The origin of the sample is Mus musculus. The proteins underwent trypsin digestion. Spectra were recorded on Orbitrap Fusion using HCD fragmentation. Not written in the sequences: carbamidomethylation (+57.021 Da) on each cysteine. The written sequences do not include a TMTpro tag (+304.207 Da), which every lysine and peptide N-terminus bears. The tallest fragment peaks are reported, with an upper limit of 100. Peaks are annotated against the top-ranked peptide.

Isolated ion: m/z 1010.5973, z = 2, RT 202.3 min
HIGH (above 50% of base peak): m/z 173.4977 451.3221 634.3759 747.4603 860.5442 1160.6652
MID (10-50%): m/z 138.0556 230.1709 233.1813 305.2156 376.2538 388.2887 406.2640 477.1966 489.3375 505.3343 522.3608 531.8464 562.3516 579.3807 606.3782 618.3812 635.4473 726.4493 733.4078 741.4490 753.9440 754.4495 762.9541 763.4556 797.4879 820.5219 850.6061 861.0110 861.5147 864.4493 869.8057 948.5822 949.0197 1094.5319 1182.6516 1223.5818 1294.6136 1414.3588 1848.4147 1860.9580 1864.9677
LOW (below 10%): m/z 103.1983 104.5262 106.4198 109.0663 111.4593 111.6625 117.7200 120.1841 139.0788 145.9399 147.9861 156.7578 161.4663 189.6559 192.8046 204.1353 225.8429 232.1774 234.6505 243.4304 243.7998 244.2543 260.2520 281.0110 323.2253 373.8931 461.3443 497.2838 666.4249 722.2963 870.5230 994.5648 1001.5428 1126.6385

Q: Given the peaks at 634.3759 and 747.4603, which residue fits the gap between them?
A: Spacing 113.0844 -> leucine or isoleucine (L/I), residue mass 113.0841.

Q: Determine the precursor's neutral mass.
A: Multiplying (m/z − 1.00728) by 2 gives a neutral mass of 2019.180 Da.

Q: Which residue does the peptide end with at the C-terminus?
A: That is lysine (K).

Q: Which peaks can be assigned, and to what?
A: y1 (451.32) | y2 (522.36) | y3 (635.45) | y5 (820.52) | y7 (948.58) | y9 (1160.67) | b1 (406.26) | b2 (505.33) | b3 (634.38) | b4 (747.46) | b5 (860.54) | a3 (606.38) | intact tag (305.22)

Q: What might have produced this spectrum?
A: TVELLPDGAANLAK
Estimated confidence: 99%
Other possibilities: nothing close
Another precursor seems to contribute: AIEDMTEEAFQK (2+, m/z 1010.53): b2 (489.34) | y2 (579.38) | b3 (618.38) | y3 (726.45) | b4 (733.41) | y4 (797.49) | b5 (864.45) | b8 (1223.58) | b9 (1294.61)